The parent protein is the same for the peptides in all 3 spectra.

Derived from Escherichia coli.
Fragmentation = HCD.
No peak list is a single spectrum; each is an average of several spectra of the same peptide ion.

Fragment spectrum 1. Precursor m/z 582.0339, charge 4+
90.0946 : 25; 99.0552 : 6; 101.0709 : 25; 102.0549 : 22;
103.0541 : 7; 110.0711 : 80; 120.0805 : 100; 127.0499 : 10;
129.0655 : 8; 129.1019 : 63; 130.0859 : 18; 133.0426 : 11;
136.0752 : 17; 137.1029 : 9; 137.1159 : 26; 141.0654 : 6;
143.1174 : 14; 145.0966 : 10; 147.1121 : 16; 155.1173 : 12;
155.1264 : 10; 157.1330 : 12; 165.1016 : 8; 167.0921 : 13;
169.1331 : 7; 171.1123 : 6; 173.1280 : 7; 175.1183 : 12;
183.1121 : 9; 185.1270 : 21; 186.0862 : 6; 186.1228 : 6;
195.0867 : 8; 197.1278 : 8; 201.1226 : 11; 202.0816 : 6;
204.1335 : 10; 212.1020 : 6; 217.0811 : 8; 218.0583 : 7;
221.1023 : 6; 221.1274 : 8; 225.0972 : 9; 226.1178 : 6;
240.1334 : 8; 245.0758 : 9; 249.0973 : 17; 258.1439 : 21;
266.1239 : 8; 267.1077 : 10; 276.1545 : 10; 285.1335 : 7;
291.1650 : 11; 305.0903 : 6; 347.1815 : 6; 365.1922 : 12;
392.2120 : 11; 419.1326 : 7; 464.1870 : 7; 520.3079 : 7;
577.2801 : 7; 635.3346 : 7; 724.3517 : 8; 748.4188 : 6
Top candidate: C(cam)GSNIDLVSHHEEVLDKTSGK - almost certain
Explained peaks:
102.0549  imm E
110.0711  imm H
129.1019  y1-H2O
130.0859  y1-NH3
133.0426  a1
147.1121  y1
186.1228  y2-H2O
204.1335  y2
218.0583  b2
291.1650  y3
305.0903  b3
392.2120  y4
419.1326  b4
520.3079  y5
635.3346  y6
748.4188  y7

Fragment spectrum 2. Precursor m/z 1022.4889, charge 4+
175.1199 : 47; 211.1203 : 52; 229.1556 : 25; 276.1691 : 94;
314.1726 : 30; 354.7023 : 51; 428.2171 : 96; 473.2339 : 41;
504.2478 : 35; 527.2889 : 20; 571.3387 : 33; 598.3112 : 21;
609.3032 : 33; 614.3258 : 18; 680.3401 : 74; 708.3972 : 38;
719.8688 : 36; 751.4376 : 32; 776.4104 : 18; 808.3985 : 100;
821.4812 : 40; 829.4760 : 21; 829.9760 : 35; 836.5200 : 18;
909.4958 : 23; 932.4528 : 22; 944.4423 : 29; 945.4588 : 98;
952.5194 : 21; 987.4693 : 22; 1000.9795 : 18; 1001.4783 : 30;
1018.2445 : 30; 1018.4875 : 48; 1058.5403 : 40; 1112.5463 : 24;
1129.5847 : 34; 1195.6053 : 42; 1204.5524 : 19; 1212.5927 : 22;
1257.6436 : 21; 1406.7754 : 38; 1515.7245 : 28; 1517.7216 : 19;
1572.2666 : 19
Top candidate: ARPFVHIMQDKDIEENYHAQFMEQALHQAGFETR - almost certain
Explained peaks:
175.1199  y1
211.1203  b2-NH3
276.1691  y2
354.7023  b6++
473.2339  y8++
571.3387  b5
598.3112  b10++
609.3032  y5
680.3401  y6
708.3972  b6
719.8688  b12++
776.4104  b13++
808.3985  y7
821.4812  b7
932.4528  y16++
945.4588  y8
952.5194  b8
1000.9795  y17++
1001.4783  y17++ isotope
1018.2445  p-NH3++++
1018.4875  p-NH3++++ isotope
1058.5403  y9
1112.5463  b18++
1129.5847  y10
1195.6053  b10
1257.6436  y11
1517.7216  y13

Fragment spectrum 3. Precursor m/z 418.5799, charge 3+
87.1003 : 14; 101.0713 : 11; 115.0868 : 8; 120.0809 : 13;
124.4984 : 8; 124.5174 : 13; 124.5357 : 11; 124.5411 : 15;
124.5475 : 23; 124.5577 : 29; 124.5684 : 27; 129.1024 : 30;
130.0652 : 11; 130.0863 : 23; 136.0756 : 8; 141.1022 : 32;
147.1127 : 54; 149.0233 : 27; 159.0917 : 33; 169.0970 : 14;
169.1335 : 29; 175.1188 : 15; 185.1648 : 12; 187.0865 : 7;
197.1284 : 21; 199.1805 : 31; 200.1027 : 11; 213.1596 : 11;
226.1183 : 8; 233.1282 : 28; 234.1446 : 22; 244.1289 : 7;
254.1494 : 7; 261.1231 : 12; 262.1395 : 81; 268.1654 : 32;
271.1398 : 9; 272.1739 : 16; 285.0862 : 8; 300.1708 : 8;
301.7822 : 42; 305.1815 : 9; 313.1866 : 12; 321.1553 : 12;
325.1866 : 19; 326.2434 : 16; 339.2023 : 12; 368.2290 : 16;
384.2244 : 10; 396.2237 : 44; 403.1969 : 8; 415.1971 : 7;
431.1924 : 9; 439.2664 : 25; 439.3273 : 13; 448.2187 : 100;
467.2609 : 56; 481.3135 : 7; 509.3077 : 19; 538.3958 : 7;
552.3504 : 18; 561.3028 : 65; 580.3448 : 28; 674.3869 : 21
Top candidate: APVAGALLIWDK - almost certain
Explained peaks:
129.1024  y1-H2O
130.0863  y1-NH3
141.1022  a2
147.1127  y1
159.0917  imm W
169.0970  b2
169.1335  int. PV-CO
197.1284  int. PV
200.1027  int. AGA
244.1289  y2-H2O
262.1395  y2
268.1654  b3
272.1739  int. IW-CO
300.1708  int. IW
313.1866  int. AGAL
325.1866  int. PVAG
339.2023  b4
368.2290  a5
396.2237  b5
415.1971  int. IWD
431.1924  y3-NH3
439.2664  a6
448.2187  y3
467.2609  b6
509.3077  int. PVAGAL
552.3504  a7
561.3028  y4
580.3448  b7
674.3869  y5

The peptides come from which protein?
Bifunctional glutathionylspermidine synthetase/amidase (gss, P0AES0).

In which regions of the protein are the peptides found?
APVAGALLIWDK (111-122), ARPFVHIMQDKDIEENYHAQFMEQALHQAGFETR (378-411), CGSNIDLVSHHEEVLDKTSGK (539-559).

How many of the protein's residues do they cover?
Sequence coverage is 11% (67 of 619 residues).